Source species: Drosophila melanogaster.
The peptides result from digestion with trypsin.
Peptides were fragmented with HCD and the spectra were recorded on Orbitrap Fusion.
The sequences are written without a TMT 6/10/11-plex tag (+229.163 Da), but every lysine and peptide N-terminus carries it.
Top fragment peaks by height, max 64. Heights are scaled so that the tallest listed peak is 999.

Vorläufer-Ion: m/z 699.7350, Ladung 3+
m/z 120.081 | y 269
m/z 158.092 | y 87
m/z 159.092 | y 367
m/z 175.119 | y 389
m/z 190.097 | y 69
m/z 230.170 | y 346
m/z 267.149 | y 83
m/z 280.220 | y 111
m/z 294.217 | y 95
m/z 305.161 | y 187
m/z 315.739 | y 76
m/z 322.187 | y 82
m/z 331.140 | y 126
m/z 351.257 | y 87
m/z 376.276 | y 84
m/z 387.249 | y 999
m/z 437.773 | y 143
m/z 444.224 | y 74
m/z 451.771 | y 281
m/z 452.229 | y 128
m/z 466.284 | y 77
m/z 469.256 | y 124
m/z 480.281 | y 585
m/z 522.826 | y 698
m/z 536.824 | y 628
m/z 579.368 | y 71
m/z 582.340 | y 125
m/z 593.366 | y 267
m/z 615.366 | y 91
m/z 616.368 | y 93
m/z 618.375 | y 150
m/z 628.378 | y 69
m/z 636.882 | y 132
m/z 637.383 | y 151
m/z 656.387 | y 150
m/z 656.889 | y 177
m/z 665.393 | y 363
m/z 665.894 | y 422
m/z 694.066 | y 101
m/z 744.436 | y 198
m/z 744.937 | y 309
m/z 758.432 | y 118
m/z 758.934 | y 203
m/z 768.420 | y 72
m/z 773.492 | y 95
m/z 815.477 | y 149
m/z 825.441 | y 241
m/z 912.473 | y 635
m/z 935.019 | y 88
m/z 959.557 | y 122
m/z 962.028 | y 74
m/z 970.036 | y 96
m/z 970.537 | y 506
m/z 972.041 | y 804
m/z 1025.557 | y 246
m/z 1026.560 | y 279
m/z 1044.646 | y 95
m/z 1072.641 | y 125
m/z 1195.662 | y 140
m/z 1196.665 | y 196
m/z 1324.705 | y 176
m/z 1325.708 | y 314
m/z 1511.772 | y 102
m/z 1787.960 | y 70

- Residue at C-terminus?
  Residue: arginine (R).

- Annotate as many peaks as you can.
  175.12: y_1, 322.19: y_2, 469.26: y_3, 582.34: y_4, 768.42: y_5, 825.44: y_6, 912.47: y_7, 1025.56: y_8, 1195.66: y_10, 1324.71: y_11, 294.22: b_1^2+, 773.49: b_3, 387.25: b_3^2+, 451.77: b_4^2+, 959.56: b_5, 480.28: b_5^2+, 1072.64: b_6, 536.82: b_6^2+, 593.37: b_7^2+, 636.88: b_8^2+, 665.39: b_9^2+, 758.43: b_10^2+, 158.09: y_1-17, 305.16: y_2-17, 452.23: y_3-17, 656.39: b_9-18^2+, 1044.65: a_6, 694.07: p-17^3+, 331.14: int SGW, 444.22: int ISGW, 120.08: imm(F), 159.09: imm(W), 230.17: whole tag, 637.38: b_8^2+ isotope, 656.89: b_9-18^2+ isotope, 665.89: b_9^2+ isotope, 758.93: b_10^2+ isotope, 1026.56: y_8 isotope, 1196.67: y_10 isotope

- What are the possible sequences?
  #1 KADEGLISGWLFFR	99%

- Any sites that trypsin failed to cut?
  The chain stayed uncut after K1, which makes 1.

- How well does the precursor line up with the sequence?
  A theoretical m/z of 699.7348 puts the error at +0.3 ppm.